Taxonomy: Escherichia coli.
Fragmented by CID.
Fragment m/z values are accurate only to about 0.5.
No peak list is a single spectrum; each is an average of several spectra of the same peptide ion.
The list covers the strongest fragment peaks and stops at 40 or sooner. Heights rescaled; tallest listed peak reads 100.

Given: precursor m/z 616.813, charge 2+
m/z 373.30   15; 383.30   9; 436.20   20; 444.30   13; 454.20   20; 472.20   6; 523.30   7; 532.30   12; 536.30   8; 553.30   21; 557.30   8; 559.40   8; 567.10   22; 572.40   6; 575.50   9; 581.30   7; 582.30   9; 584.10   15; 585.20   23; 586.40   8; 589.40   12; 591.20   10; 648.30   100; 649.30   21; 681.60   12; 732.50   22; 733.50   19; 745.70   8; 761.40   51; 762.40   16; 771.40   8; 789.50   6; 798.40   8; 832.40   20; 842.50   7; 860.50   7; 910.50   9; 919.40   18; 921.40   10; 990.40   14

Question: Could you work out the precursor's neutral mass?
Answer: Subtract 1.00728 from the m/z and multiply the result by 2: 1231.611 Da.

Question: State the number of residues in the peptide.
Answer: 12 residues long.

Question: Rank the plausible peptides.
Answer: ELASALGM[Oxidation]APEK
Match confidence: 99%

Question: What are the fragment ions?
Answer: y3+ = 373.30; y4+ = 444.30; y5+ = 591.20; y6+ = 648.30; y7+ = 761.40; y8+ = 832.40; y9+ = 919.40; y10+ = 990.40; b5+ = 472.20; b6+ = 585.20; b8+ = 789.50; b9+ = 860.50; b4-H2O+ = 383.30; b5-H2O+ = 454.20; b8-H2O+ = 771.40; b9-H2O+ = 842.50; a6+ = 557.30; y6+ M+1 = 649.30; y7+ M+1 = 762.40

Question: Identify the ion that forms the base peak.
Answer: m/z 648.30 represents y6+, namely the last 6 residues (GMAPEK), charge 1+.